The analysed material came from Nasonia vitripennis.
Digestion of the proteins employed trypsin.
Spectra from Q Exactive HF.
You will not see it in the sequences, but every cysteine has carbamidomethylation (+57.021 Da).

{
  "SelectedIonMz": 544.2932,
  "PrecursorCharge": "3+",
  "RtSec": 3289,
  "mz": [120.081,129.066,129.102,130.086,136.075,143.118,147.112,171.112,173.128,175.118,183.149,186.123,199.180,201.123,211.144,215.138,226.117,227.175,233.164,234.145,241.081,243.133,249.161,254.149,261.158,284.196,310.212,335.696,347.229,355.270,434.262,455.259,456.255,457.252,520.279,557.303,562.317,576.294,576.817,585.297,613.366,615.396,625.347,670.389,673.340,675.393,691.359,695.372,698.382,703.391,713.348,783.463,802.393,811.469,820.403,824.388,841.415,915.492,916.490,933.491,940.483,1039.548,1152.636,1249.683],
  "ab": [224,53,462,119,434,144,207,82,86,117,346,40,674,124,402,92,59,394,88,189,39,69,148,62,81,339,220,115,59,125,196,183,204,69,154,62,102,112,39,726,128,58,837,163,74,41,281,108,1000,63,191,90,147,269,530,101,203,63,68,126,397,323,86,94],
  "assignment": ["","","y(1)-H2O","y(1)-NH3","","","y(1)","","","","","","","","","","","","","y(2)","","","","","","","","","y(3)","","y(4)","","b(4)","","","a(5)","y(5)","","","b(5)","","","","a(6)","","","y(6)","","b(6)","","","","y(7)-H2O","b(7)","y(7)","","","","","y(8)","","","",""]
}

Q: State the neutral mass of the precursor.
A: 1629.858 Da, from (m/z − 1.00728) × 3.

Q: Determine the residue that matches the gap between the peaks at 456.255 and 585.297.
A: The spacing comes out at 129.042. That corresponds to glutamate (E), residue mass 129.043.

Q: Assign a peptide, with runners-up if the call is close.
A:
#1 LRADELLEEQSLSK - near certain

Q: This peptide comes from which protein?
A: Aromatic-L-amino-acid decarboxylase (100119990, A0A7M7G4B6), residues 468 to 481.